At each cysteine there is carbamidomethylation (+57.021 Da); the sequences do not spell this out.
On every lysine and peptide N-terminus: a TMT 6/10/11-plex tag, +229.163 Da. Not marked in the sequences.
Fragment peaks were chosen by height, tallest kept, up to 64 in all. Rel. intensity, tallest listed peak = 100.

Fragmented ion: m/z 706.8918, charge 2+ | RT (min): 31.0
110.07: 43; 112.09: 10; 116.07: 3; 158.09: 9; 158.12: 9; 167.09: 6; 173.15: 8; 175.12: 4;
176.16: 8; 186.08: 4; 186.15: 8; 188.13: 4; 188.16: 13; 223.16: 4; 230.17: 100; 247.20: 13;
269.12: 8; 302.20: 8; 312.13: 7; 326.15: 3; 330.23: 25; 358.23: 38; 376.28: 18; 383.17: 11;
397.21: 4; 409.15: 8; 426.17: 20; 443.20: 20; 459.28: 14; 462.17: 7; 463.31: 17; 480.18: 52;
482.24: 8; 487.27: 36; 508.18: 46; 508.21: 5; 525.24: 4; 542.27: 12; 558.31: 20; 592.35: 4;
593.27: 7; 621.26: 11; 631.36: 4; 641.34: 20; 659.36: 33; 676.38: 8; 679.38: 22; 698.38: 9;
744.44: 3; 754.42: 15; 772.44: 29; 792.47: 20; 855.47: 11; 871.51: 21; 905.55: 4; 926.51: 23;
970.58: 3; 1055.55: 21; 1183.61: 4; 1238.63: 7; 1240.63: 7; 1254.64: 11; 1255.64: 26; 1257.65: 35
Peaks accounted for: y1 = 175.12; y5 = 443.20; y6 = 542.27; y7 = 641.34; y8 = 754.42; y9 = 855.47; y10 = 926.51; y11 = 1055.55; b1 = 358.23; b2 = 487.27; b3 = 558.31; b4 = 659.36; b5 = 772.44; b6 = 871.51; b7 = 970.58; y1-NH3 = 158.09; y3-NH3 = 312.13; y5-NH3 = 426.17; y6-NH3 = 525.24; a1 = 330.23; a2 = 459.28; a4 = 631.36; a5 = 744.44; prec-NH3++ = 698.38; imm R-NH3 = 112.09; intact tag = 230.17
Match: QEATLVVGGD[Dehydrated]GR
Assignment confidence: 85%
Modified residues: dehydration on D10; Calculated monoisotopic mass: 1411.7622 Da; Error: +4.8 ppm; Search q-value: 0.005; Protein: Phosphoglucomutase-1 (Pgm1, Q9D0F9); Residues: 53-64; Measured neutral mass: 1411.769 Da

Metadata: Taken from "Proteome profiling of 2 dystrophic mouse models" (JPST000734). Source organism: Mus musculus. Protein digestion was performed with trypsin. Measured on Q Exactive (HCD).